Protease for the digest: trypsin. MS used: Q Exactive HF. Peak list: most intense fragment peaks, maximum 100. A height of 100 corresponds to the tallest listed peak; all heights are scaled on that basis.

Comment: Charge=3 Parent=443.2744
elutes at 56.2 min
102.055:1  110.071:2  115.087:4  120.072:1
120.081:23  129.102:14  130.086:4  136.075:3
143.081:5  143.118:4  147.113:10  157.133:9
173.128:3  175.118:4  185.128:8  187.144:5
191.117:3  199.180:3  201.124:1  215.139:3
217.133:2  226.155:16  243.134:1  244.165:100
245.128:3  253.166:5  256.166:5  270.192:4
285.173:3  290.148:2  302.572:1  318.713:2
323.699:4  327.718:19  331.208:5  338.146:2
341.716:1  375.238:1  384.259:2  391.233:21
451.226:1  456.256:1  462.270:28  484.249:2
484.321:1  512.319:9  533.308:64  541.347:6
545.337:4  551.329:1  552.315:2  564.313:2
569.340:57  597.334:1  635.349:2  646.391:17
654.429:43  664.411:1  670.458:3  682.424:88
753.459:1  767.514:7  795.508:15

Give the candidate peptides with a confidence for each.
IRIEGLLAAFPK
Probability correct: 99%

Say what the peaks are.
102.055 immonium E; 115.087 int. AA-CO; 120.081 immonium F; 129.102 y1-H2O; 130.086 y1-NH3; 143.081 int. AA; 147.113 y1; 157.133 int. LA-CO; 185.128 int. LA; 215.139 int. IE-CO; 217.133 int. FP-CO; 226.155 y2-H2O; 243.134 int. IE; 244.165 y2; 245.128 int. FP; 253.166 b2-NH3; 256.166 int. LAA; 270.192 b2; 285.173 b5++; 290.148 int. AAF; 323.699 y6++; 341.716 b6++; 391.233 y3; 456.256 int. RIEG; 462.270 y4; 484.321 a4; 512.319 b4; 533.308 y5; 541.347 a5; 551.329 b5-H2O; 552.315 b5-NH3; 569.340 b5; 646.391 y6; 654.429 a6; 664.411 b6-H2O; 682.424 b6; 767.514 a7; 795.508 b7

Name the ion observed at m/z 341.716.
The signal at m/z 341.716 is annotated b6++: the first 6 residues (IRIEGL), charge 2+.

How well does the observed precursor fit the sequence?
Theoretical m/z = 443.2747, thus error = -0.7 ppm.

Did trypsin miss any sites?
1, located after R2.